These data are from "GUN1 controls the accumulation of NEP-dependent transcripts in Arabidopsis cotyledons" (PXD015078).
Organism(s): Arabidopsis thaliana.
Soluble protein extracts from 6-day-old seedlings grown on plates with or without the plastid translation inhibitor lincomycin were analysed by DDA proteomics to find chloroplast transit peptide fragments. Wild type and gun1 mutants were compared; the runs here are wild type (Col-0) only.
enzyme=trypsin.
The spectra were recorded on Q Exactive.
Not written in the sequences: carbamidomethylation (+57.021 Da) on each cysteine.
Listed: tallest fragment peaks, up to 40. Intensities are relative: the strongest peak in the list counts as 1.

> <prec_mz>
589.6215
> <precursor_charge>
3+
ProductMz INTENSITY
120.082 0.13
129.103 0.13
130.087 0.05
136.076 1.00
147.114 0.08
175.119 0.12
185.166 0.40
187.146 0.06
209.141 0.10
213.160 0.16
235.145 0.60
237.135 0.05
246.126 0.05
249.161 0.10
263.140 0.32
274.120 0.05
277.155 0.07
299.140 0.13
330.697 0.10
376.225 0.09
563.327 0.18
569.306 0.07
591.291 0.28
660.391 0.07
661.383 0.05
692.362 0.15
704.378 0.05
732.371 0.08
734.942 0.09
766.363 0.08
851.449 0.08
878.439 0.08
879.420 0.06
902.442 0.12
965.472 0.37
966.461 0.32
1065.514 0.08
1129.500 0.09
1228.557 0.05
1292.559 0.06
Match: VYIVYYSM(+15.99)YGHVEK
Certainty: 99%
Modified residues: oxidation on M8 | Molecular formula: C84H119N17O23S | Explained intensity: 58% | Bond coverage: 7 of 13 | Observed mass: 1765.843 Da
Peak annotations:
129.103 → y1-H2O
130.087 → y1-NH3
136.076 → imm Y
147.114 → y1
185.166 → internal IV-CO
209.141 → internal HV-CO
213.160 → internal IV
235.145 → a2
237.135 → internal HV
249.161 → internal YI-CO
263.140 → b2
277.155 → internal YI
376.225 → b3
569.306 → y5
732.371 → y6
902.442 → y8-CH4SO
1129.500 → y9
1292.559 → y10